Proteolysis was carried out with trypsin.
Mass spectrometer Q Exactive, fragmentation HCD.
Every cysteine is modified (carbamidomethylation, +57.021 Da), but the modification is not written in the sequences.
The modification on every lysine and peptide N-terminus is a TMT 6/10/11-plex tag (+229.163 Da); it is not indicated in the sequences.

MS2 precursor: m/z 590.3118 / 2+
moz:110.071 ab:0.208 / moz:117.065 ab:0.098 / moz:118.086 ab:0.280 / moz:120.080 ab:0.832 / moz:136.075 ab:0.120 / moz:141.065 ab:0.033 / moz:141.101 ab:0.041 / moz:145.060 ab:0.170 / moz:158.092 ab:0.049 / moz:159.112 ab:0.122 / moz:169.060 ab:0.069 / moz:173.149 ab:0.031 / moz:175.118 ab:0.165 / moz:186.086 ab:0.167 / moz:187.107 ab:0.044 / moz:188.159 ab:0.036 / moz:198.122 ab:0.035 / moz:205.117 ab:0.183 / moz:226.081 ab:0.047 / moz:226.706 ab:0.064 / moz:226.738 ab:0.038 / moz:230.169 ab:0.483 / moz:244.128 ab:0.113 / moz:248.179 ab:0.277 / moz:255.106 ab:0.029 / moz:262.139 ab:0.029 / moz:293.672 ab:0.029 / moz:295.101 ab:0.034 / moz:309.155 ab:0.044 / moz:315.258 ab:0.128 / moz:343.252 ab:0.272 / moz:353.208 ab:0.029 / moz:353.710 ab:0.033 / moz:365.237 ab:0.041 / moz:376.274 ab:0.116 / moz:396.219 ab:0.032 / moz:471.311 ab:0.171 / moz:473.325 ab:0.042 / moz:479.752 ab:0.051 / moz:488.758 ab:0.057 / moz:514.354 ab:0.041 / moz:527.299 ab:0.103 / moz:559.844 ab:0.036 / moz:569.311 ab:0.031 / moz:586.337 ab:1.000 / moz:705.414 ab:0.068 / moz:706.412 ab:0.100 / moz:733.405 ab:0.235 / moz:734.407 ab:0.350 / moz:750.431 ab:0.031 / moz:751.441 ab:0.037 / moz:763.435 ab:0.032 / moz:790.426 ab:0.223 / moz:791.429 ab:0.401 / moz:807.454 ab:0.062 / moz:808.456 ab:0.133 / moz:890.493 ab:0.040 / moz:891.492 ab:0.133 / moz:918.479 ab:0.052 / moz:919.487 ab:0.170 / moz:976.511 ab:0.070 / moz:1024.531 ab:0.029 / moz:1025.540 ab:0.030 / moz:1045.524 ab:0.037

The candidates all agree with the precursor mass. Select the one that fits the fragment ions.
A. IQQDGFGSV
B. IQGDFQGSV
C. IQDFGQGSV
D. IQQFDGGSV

Final answer: C, IQDFGQGSV.

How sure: confident
Annotated peaks: 118.086 y1, 205.117 y2, 262.139 y3, 343.252 b1, 471.311 b2, 586.337 b3, 733.405 b4, 790.426 b5, 918.479 b6, 187.107 y2-18, 244.128 y3-18, 569.311 b3-17, 315.258 a1, 705.414 a4, 890.493 a6, 117.065 GS-28 internal, 145.060 GS internal, 158.092 GQ-28 internal, 186.086 GQ internal, 120.080 imm(F), 230.169 intact tag